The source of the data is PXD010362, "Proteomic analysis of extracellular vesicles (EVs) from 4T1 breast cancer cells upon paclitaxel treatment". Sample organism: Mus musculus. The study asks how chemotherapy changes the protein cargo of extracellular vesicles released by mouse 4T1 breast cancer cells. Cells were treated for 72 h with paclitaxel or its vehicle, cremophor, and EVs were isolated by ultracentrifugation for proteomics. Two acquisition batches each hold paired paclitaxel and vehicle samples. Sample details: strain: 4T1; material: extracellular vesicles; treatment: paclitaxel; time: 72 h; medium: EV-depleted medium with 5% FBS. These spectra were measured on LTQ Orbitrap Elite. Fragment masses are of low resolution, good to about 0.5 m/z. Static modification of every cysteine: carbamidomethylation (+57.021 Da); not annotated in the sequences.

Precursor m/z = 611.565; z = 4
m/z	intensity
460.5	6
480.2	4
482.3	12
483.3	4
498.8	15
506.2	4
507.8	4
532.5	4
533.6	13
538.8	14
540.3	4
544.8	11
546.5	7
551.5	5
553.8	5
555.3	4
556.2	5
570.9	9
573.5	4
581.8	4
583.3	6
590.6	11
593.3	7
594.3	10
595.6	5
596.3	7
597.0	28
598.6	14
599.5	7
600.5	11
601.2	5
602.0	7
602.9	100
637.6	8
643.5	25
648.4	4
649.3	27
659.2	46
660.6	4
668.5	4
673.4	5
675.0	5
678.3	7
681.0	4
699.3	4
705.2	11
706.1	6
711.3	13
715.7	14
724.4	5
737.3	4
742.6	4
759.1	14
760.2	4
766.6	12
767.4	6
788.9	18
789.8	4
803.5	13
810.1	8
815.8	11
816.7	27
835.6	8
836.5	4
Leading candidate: not identified